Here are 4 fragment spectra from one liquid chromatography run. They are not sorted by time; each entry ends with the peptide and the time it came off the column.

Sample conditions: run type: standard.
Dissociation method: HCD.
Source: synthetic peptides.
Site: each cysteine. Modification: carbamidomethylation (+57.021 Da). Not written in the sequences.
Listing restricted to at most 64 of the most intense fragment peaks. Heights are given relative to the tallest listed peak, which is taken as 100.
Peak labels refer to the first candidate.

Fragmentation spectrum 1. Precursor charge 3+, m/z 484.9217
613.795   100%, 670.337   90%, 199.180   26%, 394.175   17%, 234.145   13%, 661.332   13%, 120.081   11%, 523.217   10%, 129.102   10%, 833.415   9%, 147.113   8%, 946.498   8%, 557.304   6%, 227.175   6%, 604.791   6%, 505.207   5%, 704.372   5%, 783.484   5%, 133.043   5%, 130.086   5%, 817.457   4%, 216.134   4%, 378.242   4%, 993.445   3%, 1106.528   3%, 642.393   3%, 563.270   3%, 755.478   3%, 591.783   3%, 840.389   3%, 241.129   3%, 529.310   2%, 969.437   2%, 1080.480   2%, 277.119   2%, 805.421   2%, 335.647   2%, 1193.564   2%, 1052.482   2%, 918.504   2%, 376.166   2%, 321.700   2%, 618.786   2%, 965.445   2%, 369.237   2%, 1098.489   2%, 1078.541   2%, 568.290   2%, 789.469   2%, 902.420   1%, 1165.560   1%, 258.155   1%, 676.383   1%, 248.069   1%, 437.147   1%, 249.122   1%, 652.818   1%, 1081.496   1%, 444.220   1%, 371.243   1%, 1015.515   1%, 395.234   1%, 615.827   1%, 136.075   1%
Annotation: imm. F 120.08; y1-18 129.10; y1-17 130.09; imm. C(cam) 133.04; y1 147.11; a2 199.18; y2-18 216.13; b2 227.18; y2 234.15; internal CS 248.07; internal FE-28 249.12; internal TR 258.16; internal FE 277.12; y5^2+ 335.65; internal LTR 371.24; y3-18 376.17; y3 394.18; internal FEC 437.15; internal TREG 444.22; y4-18 505.21; y4 523.22; y9^2+ 563.27; y10-18^2+ 604.79; y10^2+ 613.80; y11-18^2+ 661.33; y11^2+ 670.34; y7 840.39; y8 969.44
Best hit: ILTREGLFECSK
How sure: 99%
Elution time: 30.8 minutes

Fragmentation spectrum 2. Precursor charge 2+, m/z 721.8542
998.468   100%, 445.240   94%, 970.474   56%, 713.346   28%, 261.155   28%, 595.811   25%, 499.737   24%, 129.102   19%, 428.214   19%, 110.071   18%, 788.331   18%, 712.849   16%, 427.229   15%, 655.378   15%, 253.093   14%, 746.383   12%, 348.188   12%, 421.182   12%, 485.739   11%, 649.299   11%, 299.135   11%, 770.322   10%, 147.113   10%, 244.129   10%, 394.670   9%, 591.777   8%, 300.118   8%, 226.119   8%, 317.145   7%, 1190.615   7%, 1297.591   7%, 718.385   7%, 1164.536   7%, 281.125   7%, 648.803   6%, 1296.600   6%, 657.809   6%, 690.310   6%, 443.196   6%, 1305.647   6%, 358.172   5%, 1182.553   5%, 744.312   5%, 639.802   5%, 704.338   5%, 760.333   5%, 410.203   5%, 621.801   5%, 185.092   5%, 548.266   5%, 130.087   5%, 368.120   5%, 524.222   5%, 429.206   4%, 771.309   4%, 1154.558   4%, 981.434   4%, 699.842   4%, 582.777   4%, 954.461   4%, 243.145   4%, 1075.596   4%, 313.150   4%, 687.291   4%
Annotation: imm. H 110.07; y1-18 129.10; y1-17 130.09; y1 147.11; internal PS 185.09; y2-18 243.15; y2-17 244.13; b2 253.09; y2 261.16; internal PSN-18 281.13; internal PSN 299.14; y3 348.19; b3 368.12; b6^2+ 394.67; y4-18 427.23; y4-17 428.21; b7^2+ 443.20; y4 445.24; b8^2+ 499.74; b4 524.22; b9^2+ 548.27; b10-18^2+ 582.78; b10^2+ 591.78; y10^2+ 595.81; b11-18^2+ 639.80; b11^2+ 648.80; y6 655.38; b5 687.29; precursor-18^2+ 712.85; precursor-17^2+ 713.35; a6 760.33; b6-18 770.32; b6-17 771.31; b6 788.33; a8 970.47; b8-17 981.43; b8 998.47; y9 1075.60; a10 1154.56; b10-18 1164.54; b10 1182.55; y10 1190.62; b11 1296.60; y11 1305.65
Best hit: HDDRYTPLPSNK
How sure: 99%
Elution time: 18.2 minutes

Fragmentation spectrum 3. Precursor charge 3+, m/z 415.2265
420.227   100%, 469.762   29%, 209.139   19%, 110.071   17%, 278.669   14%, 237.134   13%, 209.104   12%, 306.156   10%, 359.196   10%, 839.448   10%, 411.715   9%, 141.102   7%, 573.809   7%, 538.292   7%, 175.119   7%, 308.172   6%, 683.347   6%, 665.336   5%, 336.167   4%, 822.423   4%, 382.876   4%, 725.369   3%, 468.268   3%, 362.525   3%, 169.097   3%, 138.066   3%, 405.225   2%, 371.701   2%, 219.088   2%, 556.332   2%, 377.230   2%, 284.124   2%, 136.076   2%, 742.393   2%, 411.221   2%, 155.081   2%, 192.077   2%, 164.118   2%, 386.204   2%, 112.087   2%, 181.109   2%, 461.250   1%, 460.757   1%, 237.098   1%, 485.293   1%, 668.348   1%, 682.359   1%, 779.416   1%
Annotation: imm. H 110.07; imm. R-17 112.09; a2 141.10; internal PG 155.08; b2 169.10; y1 175.12; internal AH-28 181.11; internal AH 209.10; internal HV-28 209.14; internal HV 237.13; y5^2+ 278.67; internal PGE 284.12; b3 306.16; internal AHV 308.17; y10^3+ 359.20; y7^2+ 371.70; a4 377.23; y11^3+ 382.88; b4 405.23; y8-18^2+ 411.22; y8-17^2+ 411.72; y8^2+ 420.23; y9-18^2+ 460.76; y9-17^2+ 461.25; y4-17 468.27; y9^2+ 469.76; y4 485.29; y10^2+ 538.29; y5 556.33; y11^2+ 573.81; y6-17 668.35; y7-17 725.37; y7 742.39; y8-17 822.42; y8 839.45
Best hit: PAHVPGEAGPRR
How sure: 99%
Elution time: 12.0 minutes

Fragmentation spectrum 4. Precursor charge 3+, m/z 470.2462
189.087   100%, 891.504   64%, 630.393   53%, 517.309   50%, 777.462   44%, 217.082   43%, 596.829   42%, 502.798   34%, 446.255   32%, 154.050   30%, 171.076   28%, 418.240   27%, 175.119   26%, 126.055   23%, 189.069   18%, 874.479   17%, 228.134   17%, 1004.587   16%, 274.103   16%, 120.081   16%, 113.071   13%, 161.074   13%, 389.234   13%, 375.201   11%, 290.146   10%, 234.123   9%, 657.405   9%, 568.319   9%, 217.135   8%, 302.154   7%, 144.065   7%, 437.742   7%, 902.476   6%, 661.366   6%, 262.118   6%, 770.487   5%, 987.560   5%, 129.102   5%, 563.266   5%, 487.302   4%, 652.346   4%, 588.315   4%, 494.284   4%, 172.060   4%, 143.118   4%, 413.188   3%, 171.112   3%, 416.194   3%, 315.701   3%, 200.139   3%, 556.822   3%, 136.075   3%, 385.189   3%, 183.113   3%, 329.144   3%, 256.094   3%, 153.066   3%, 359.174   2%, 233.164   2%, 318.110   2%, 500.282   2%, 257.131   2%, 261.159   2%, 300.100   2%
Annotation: imm. F 120.08; internal GM-28 161.07; y1 175.12; internal GM 189.07; a2 189.09; internal IN-28 200.14; b2 217.08; internal IN 228.13; internal FL-28 233.16; internal NF-28 234.12; b3-18 256.09; internal FL 261.16; internal NF 262.12; b3 274.10; y2 290.15; internal EGM-18 300.10; internal GMI 302.15; y5^2+ 315.70; internal EGM 318.11; internal MIN 359.17; internal INF 375.20; y6^2+ 389.23; internal GMIN 416.19; y3 418.24; y7-17^2+ 437.74; y7^2+ 446.26; y8-17^2+ 494.28; y4-17 500.28; y8^2+ 502.80; y4 517.31; y9^2+ 568.32; y10-17^2+ 588.32; y10^2+ 596.83; y5 630.39; y11-18^2+ 652.35; y6 777.46; y7-17 874.48; y7 891.50; y8-17 987.56; y8 1004.59
Best hit: SEGMINFLVKDR
How sure: 99%
Elution time: 40.7 minutes